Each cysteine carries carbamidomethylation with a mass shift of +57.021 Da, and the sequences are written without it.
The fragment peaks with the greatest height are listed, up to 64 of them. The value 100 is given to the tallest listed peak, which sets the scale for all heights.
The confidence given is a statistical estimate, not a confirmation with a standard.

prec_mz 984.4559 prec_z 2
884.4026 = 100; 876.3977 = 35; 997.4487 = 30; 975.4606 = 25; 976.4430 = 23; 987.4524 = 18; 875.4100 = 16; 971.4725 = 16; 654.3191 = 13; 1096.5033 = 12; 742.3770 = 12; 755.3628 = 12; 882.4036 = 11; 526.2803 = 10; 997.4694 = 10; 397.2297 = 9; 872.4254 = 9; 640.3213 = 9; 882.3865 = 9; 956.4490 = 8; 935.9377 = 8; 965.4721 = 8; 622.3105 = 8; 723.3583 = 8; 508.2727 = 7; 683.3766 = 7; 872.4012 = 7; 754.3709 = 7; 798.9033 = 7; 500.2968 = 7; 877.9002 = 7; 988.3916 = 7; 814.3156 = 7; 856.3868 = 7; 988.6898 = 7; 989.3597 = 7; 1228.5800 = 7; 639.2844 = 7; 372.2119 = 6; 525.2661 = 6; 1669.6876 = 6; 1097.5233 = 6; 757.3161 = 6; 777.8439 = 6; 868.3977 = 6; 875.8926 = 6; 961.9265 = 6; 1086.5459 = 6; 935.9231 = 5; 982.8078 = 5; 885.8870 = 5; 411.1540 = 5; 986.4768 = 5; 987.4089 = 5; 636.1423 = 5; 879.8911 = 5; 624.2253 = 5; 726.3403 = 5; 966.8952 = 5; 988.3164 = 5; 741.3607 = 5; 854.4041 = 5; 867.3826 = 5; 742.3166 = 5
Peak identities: 754.3709 is y6, 997.4487 is y8 +DQ, 1096.5033 is y9 +V, 884.4026 is y15(2+), 526.2803 is b5, 640.3213 is b6 +N, 741.3607 is b7 +T, 872.4012 is b8 +M, 971.4725 is b9 +V, 875.8926 is y15-NH3(2+), 508.2727 is b5-H2O, 622.3105 is b6-H2O, 723.3583 is b7-H2O, 854.4041 is b8-H2O, 975.4606 is precursor-H2O(2+)
Suggested sequence: VTPVENTMVDQTDYSIR (prob. 90%)
Mods: none; Mass error: -16.9 ppm; Share of listed intensity explained: 38%; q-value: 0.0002; Precursor neutral mass: 1966.897 Da; Residues the ladder does not order: V1-T2, P3-E5, D10-Q11, T12-R17

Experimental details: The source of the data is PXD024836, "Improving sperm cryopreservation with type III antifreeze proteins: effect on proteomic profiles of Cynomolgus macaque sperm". Conditions of this sample: organism: Macaca fascicularis; material: sperm. The digesting enzyme was trypsin. Instrument | timsTOF Pro.